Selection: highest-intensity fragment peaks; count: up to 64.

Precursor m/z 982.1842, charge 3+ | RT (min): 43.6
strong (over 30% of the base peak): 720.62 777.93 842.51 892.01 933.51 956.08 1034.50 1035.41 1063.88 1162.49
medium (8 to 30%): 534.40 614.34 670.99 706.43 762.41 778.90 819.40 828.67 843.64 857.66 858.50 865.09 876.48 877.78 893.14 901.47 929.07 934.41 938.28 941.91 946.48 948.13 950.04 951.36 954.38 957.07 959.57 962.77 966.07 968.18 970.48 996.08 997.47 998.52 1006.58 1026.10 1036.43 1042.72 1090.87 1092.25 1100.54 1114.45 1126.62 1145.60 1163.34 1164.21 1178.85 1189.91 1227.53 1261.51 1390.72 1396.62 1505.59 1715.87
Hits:
1) (+229.16)-K(+229.16)HGC(+125.05)AFLVDEVQTGGGC(+125.05)TGK(+229.16) (prob. 99%)
Chemical formula: C120[13C]12H209N30[15N]3O38S2; Monoisotopic mass: 2943.5191 Da; Error: +3.9 ppm; Intensity explained: 62%; Backbone bonds with an ion: 12 of 19; From protein: 4-aminobutyrate aminotransferase, mitochondrial (Abat, P61922); Location: 318-337; Order not shown by the fragments: K1-F6, T18-K20
What each peak is: 534.40 is y3, 762.41 is y4, 819.40 is y5, 876.48 is y6, 933.51 is y7, 1034.50 is y8, 1162.49 is y9, 1261.51 is y10, 1390.72 is y11, 1505.59 is y12, 1227.53 is b6, 614.34 is b6++, 670.99 is b7++, 720.62 is b8++, 777.93 is b9++, 842.51 is b10++, 892.01 is b11++, 956.08 is b12++, 1006.58 is b13++, 1063.88 is b15++, 1092.25 is b16++, 706.43 is b2-H2O, 1026.10 is b14-H2O++, 934.41 is y7 isotope, 1035.41 is y8 isotope, 1163.34 is y9 isotope

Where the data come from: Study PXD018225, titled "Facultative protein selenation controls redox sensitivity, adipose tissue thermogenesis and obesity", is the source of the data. The sample material stems from Mus musculus. Digestion enzyme: trypsin. Mass spectrometer: LTQ Orbitrap Velos. Fragmentation method: CID. Expect fragment mass errors of up to 0.5 m/z.